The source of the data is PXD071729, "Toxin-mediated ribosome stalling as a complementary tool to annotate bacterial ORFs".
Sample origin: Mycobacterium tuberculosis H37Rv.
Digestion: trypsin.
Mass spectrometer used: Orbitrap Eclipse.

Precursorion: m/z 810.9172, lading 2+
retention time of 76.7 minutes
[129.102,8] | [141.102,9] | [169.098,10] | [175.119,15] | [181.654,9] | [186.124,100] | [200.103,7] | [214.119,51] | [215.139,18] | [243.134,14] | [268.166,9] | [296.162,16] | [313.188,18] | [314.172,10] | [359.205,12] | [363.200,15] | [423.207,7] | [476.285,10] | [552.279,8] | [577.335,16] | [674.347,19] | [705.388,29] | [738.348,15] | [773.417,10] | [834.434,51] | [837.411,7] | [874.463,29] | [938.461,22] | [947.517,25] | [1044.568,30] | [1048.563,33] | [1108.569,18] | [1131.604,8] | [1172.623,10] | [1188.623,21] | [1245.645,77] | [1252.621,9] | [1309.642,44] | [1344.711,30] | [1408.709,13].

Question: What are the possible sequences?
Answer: {"ELAAQGITVSIDTM[+15.9949]R": "99%"}

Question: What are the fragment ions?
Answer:
175.119 y1
215.139 a2
243.134 b2
296.162 b3-H2O
314.172 b3
359.205 y3-CH4SO
423.207 y3
552.279 b6-H2O
674.347 y6-CH4SO
738.348 y6
773.417 y7-CH4SO
837.411 y7
874.463 y8-CH4SO
938.461 y8
1044.568 y10-CH4SO
1108.569 y10
1172.623 y11-CH4SO
Probably co-isolated: NVVGGM[+15.9949]TLEQTLTSR, charge 2, m/z 811.42; its peaks: b2 214.119, b3 313.188, y3 363.200, y4 476.285, y5 577.335, y6 705.388, y7 834.434, y8 947.517, y9 1048.563, y11 1252.621, y12 1309.642, y13 1408.709